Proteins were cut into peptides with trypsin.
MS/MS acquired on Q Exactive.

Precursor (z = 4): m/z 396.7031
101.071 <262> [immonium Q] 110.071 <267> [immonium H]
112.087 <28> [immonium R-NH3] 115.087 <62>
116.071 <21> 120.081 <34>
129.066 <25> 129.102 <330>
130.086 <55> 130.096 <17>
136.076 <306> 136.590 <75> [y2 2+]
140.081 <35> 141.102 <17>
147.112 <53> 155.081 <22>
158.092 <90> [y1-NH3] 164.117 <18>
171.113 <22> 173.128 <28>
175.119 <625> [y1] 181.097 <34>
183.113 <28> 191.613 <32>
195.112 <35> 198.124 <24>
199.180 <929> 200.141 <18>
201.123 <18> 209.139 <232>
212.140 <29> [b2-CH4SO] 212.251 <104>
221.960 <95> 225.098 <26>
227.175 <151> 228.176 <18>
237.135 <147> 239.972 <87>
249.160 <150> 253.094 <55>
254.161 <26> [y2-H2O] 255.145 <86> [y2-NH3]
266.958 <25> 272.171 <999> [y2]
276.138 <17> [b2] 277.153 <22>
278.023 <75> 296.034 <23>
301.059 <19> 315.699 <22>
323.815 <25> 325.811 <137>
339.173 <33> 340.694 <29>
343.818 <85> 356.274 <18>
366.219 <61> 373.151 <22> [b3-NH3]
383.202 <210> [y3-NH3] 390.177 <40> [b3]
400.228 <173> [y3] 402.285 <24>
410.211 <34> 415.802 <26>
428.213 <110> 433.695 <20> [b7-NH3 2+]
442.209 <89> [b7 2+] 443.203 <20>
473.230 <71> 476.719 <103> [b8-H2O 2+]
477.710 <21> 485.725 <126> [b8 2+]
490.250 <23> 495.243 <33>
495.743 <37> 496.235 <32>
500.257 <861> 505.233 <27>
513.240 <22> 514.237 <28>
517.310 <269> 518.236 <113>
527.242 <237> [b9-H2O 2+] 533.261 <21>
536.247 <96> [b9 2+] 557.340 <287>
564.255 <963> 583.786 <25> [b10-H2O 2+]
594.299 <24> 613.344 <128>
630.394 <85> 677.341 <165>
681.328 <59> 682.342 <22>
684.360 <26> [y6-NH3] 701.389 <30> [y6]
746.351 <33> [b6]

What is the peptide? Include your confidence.
KM[+15.9949]NLQDHSTLQPR
Confidence: 99%

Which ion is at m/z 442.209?
m/z 442.209 is due to b7 2+, that is, the first 7 residues (KMNLQDH), charge 2+.